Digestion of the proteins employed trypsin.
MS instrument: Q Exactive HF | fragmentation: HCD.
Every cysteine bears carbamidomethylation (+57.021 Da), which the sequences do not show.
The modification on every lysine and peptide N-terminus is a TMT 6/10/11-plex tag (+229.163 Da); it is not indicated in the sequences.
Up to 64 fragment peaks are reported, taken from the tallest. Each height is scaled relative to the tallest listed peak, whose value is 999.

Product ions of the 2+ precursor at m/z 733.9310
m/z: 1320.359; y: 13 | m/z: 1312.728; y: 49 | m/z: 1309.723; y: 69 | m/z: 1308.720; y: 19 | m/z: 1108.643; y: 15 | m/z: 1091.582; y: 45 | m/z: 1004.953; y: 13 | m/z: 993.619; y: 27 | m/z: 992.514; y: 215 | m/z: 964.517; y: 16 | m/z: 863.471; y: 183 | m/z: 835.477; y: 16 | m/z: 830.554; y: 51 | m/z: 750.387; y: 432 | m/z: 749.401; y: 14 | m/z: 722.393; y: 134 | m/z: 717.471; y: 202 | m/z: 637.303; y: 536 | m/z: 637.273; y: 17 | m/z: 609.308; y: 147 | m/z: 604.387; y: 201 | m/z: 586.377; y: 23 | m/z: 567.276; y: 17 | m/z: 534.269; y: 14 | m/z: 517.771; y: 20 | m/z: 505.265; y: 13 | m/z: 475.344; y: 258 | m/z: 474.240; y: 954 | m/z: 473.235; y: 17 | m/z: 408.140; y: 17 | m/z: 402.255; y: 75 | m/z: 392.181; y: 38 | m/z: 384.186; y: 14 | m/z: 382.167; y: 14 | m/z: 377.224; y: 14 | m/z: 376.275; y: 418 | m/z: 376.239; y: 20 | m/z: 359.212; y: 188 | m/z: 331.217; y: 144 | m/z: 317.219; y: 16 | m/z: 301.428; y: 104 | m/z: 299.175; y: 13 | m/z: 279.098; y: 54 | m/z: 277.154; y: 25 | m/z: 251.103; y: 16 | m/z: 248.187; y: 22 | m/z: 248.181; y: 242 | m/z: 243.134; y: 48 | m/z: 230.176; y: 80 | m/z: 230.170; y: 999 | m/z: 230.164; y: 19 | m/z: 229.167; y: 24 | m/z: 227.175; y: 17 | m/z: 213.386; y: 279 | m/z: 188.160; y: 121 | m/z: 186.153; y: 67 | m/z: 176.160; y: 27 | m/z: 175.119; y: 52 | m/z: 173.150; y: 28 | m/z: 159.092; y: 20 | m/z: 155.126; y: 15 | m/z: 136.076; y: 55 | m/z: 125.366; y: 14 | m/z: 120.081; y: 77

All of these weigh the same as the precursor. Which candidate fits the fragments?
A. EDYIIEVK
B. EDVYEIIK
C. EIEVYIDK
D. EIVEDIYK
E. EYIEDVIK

A fits best.

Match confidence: near certain
Peak labels:
  136.076 imm(Y)
  227.175 internal II
  230.170 intact tag
  243.134 internal IE
  251.103 internal DY-CO
  277.154 internal YI
  279.098 internal DY
  331.217 a1
  359.212 b1
  376.275 y1
  392.181 internal DYI
  474.240 b2
  475.344 y2
  505.265 internal DYII
  586.377 y3-H2O
  604.387 y3
  609.308 a3
  637.303 b3
  717.471 y4
  722.393 a4
  750.387 b4
  830.554 y5
  835.477 a5
  863.471 b5
  964.517 a6
  992.514 b6
  993.619 y6
  1091.582 b7
  1108.643 y7